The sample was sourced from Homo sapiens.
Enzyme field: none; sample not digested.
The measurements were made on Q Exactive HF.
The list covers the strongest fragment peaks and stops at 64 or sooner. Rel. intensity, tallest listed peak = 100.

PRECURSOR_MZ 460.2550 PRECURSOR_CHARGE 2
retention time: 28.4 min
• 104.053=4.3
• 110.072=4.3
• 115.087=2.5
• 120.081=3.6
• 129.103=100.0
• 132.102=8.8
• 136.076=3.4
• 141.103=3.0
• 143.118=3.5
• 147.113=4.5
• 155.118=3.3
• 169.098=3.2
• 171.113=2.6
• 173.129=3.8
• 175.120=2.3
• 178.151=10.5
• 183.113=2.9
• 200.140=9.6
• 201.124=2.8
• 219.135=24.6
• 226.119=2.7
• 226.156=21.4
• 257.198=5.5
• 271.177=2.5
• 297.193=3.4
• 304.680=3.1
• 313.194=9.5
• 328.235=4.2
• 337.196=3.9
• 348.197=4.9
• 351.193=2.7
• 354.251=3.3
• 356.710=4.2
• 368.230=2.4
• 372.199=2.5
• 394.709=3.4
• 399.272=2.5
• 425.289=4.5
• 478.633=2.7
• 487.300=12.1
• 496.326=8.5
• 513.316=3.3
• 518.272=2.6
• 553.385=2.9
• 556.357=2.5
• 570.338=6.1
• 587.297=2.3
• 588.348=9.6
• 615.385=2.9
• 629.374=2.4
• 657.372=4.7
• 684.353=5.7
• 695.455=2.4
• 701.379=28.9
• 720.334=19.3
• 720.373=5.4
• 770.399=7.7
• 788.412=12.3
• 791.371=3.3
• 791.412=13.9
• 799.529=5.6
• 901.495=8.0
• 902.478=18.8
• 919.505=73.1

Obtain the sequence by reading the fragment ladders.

Precursor neutral mass is 918.495 Da (m/z 460.2550, charge state 2+).

With water plus a proton (19.018) as the starting point, the y ladder from the C-terminus reads:
y1 132.102: +113.084 = L/I
y2 219.135: +87.033 = S
y ion 720.373: +501.238 = residues not identified by this step
y ion 791.412: +71.039 = A
Last y -> MH+ (whole peptide): 128.09 = K

b-ion series, N-terminus onward, starting at 1.007 (a proton):
b2 200.140: +199.133 = a gap (could be A + K, in either order)
b3 328.235: +128.095 = K
b5 513.316: +185.081 = a gap (could be A + N, or G + Q, in either order)
b6 570.338: +57.022 = G
b7 701.379: +131.041 = M
b8 788.412: +87.033 = S
Last b ion to whole peptide (MH+, less water): 113.08 = L/I

Reading, N- to C-terminus: KAK[185.081]GMSL (unresolved stretches are given as masses). L stands for leucine or isoleucine, which have the same mass.

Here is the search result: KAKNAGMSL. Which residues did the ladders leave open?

185.081 Da is NA, whose residues add up to 185.080.
Peptide mass: 918.496 Da (calculated).

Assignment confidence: 99%
Peaks accounted for:
mz,ion
104.053,immonium M
132.102,y1
183.113,b2-NH3
200.140,b2
201.124,y2-H2O
219.135,y2
328.235,b3
351.193,b7++
394.709,b8++
513.316,b5
570.338,b6
684.353,b7-NH3
701.379,b7
720.373,y7
770.399,b8-H2O
788.412,b8
791.412,y8
919.505,prec